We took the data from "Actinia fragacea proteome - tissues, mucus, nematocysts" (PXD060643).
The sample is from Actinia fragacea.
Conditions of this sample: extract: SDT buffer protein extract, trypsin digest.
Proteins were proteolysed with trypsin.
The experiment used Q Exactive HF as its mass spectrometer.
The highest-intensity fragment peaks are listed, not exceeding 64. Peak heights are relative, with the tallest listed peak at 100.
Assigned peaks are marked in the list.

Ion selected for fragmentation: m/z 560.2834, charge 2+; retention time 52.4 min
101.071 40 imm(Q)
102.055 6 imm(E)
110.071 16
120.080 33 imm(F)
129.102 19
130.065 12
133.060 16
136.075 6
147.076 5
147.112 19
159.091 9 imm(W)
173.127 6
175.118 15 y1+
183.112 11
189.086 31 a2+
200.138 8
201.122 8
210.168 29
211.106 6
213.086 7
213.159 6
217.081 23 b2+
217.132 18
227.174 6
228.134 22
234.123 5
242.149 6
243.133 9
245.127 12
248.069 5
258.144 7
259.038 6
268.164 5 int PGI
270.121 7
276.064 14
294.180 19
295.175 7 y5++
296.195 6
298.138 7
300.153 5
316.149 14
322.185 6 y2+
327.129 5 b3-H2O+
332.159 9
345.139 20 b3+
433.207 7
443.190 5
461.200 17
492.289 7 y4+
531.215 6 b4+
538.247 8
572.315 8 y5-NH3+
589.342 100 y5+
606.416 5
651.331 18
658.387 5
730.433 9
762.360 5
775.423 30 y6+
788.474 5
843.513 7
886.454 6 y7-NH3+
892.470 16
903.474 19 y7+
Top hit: SEQWPGIFR, high
Molecular formula: C52H74N14O14 | Theoretical neutral mass: 1118.5509 Da | Precursor error: +1.2 ppm | Bonds covered: 6 of 8 | From protein: Protein-L-isoaspartate O-methyltransferase (LOC116293416, A0A6P8HNT2) | Observed mass: 1118.552 Da | Residues the ladder does not order: S1-E2, G6-I7